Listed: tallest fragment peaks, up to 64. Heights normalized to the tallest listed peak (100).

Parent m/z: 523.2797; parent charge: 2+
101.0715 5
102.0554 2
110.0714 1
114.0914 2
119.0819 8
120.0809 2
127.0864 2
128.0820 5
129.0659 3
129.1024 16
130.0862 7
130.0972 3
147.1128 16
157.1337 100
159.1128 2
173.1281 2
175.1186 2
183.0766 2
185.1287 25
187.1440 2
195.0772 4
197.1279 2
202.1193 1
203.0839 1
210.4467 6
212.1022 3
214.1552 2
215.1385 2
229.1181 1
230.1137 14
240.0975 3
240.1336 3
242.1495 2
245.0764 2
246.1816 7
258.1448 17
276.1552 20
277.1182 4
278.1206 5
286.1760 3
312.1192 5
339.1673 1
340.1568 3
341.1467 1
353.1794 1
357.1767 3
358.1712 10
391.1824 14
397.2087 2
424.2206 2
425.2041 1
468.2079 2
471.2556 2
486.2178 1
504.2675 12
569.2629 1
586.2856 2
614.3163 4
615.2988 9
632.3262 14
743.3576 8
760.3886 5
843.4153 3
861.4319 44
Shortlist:
* AITQQLDEK (prob. 0.99)
Calculated monoisotopic mass: 1044.5451 Da
Precursor error: -0.3 ppm
Share of listed intensity explained: 81%
Bonds covered: 7 of 8
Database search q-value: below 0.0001
Species: Bacillus subtilis
Peak labels: 101.07 immonium Q, 102.06 immonium E, 129.10 y1-H2O, 130.09 y1-NH3, 147.11 y1, 157.13 a2, 185.13 b2, 187.14 int IT-CO, 197.13 int IT-H2O, 202.12 int TQ-CO, 212.10 int TQ-H2O, 214.16 int QL-CO, 215.14 int IT, 229.12 int LD, 230.11 int TQ, 242.15 int QL, 245.08 int DE, 258.14 y2-H2O, 276.16 y2, 286.18 b3, 357.18 int QLD, 358.17 int TQQ, 391.18 y3, 397.21 b4-NH3, 471.26 int ITQQ, 486.22 int QLDE, 504.27 y4, 614.32 y5-H2O, 615.30 y5-NH3, 632.33 y5, 743.36 y6-NH3, 760.39 y6, 843.42 y7-H2O, 861.43 y7

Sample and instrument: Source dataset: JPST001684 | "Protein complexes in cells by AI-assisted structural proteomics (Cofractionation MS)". Species: Bacillus subtilis subsp. subtilis str. 168. Conditions of this sample: strain: 168. Digestion was done with trypsin. The instrument used was Q Exactive.